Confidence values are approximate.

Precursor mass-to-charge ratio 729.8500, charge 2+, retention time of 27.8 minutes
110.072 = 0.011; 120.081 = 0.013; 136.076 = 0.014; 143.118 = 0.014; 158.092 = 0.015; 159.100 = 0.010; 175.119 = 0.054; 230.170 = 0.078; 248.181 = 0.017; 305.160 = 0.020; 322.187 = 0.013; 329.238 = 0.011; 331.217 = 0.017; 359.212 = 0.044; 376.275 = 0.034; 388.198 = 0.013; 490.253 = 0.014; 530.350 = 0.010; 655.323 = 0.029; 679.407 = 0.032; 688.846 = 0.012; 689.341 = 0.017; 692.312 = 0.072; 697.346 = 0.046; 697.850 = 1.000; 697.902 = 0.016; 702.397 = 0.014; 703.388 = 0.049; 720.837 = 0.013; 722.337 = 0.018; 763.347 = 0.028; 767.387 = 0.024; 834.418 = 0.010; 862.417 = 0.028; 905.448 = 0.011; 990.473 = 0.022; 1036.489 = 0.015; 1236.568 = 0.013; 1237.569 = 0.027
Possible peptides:
1) (tmt)-EMSDAVQM(ox)FR (confidence 0.99)
Modifications: a TMT 6/10/11-plex tag on the N-terminus and oxidation on M8; Molecular formula: C58[13C]4H100N15[15N]O20S2; Error: +0.6 ppm; Share of listed intensity explained: 81%; Backbone bonds with an ion: 8 of 9; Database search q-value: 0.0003; Source protein: Hydantoinase/oxoprolinase family protein (DQK91_07340, A0A6P1ZMB1); Position in protein: 119-128; Species: Oceanidesulfovibrio marinus; Neutral mass: 1457.685 Da; Order taken from the database: S3-D4
What each peak is: immonium F at 120.081, y1-NH3 at 158.092, y1 at 175.119, whole tag at 230.170, y2-NH3 at 305.160, y2 at 322.187, a1 at 331.217, b1 at 359.212, b2 at 490.253, b4 at 692.312, prec-CH4SO++ at 697.850, y6-CH4SO at 703.388, prec-H2O++ at 720.837, b5 at 763.347, y6 at 767.387, a6 at 834.418, b6 at 862.417, y8-CH4SO at 905.448, b7 at 990.473, y9-CH4SO at 1036.489

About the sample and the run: The specimen is from Oceanidesulfovibrio marinus. Experimental condition: run type: fraction series; strain: CS1; material: cells. Protein cleavage by trypsin. The mass spectrometer used was Q Exactive Plus, with HCD as the fragmentation method.